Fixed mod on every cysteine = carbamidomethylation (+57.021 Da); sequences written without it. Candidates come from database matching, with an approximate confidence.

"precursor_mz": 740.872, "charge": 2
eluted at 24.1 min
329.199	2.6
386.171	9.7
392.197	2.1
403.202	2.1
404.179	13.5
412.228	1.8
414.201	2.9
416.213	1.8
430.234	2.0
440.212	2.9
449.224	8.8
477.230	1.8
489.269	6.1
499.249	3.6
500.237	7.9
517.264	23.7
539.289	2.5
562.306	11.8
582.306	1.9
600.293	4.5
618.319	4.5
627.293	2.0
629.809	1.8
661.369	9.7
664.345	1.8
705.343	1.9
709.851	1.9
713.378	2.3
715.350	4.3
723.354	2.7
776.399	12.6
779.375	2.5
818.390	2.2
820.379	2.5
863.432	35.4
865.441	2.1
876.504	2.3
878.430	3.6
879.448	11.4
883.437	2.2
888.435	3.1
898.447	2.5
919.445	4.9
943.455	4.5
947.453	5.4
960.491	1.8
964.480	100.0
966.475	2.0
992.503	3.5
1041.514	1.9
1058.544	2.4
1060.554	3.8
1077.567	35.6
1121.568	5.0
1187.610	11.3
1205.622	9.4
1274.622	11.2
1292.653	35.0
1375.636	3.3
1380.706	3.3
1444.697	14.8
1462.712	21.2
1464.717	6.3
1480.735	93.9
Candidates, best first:
#1 TSSQITSDVIGNMK [high, 99%]
Modifications: none
Chemical formula: C60H105N17O24S
Calculated mass: 1479.7239 Da
Matched intensity: 76%
Bonds covered: 10 of 13
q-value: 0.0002
Residues whose order the peaks leave open: T1-S2, N12-K14
Explained peaks:
964.480: y9
1480.735: p
1077.567: y10
863.432: y8
1292.653: y12
517.264: b5
404.179: b4
776.399: y7
562.306: y5
1187.610: y11-H2O
386.171: b4-H2O
661.369: y6
1205.622: y11
449.224: y4
500.237: b5-NH3
489.269: a5
947.453: y9-NH3
919.445: b9
618.319: b6
600.293: b6-H2O
499.249: b5-H2O
820.379: b8
539.289: y10^2+
392.197: y3
430.234: internal SQIT
705.343: b7
416.213: internal SSQI

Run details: organism=Phytophthora nicotianae. Experimental condition: material: zoospore flagella membrane fraction; time: zoospore stage; medium: V8 liquid medium, then 2% water agar for 7 days, zoospores released in water; extract: membrane-enriched (Mem-PER), SDS-PAGE gel band in-gel tryptic digest. The sample was digested using trypsin. Data were collected on timsTOF Pro.